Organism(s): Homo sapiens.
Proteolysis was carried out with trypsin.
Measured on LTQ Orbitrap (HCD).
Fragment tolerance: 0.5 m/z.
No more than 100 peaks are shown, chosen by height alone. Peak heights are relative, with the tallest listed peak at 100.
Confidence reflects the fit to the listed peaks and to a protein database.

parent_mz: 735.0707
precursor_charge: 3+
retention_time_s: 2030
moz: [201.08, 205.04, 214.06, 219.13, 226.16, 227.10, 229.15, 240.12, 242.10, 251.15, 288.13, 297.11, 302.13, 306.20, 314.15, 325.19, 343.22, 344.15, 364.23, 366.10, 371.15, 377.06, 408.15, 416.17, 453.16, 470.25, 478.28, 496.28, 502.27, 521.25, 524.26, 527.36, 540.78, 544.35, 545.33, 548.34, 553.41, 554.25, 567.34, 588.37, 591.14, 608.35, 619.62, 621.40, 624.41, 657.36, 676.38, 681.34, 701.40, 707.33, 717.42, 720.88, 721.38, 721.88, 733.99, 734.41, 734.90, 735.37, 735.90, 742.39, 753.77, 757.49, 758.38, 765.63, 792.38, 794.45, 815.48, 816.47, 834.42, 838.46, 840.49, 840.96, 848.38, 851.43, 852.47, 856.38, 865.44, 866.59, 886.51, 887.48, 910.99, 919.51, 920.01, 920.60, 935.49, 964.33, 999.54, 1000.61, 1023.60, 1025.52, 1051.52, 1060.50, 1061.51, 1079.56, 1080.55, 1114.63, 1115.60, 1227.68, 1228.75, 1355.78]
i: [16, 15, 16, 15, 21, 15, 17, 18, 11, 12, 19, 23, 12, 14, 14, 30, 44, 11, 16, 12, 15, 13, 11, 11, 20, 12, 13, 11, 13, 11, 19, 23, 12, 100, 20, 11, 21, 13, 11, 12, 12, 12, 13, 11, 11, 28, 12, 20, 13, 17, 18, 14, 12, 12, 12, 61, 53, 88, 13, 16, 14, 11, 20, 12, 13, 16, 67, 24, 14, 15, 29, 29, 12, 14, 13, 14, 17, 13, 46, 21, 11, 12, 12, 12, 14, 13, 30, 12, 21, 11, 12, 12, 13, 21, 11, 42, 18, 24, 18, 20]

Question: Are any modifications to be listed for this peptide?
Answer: Yes, the following: oxidation on M3.

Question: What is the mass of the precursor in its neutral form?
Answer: Using (m/z − 1.00728) × 3, the mass is 2202.190 Da.

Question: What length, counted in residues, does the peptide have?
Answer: Residue count: 21.

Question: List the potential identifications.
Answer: {"AFM[Oxidation]GTPVQKLDLAGTLPGSKR": "99%"}

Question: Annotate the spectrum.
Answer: y5+ (544.35), y8+ (815.48), y9+ (886.51), y11+ (1114.63), y10+ (999.54), y16++ (840.49), y6+ (657.36), y8+ 13C (816.47), y12+ (1227.68), y9+ 13C (887.48), y7+ (758.38), y13+ (1355.78), b5+ (524.26), y11+ 13C (1115.60), y12+ 13C (1228.75), b2-H2O+ (201.08), y14++ (742.39), b2+ (219.13), y18++ (919.51), y10+ 13C (1000.61), b3+ (366.10), b8+ (848.38)

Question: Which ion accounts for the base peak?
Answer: Ion y5+ is the peak at m/z 544.35: the last 5 residues (PGSKR), charge 1+.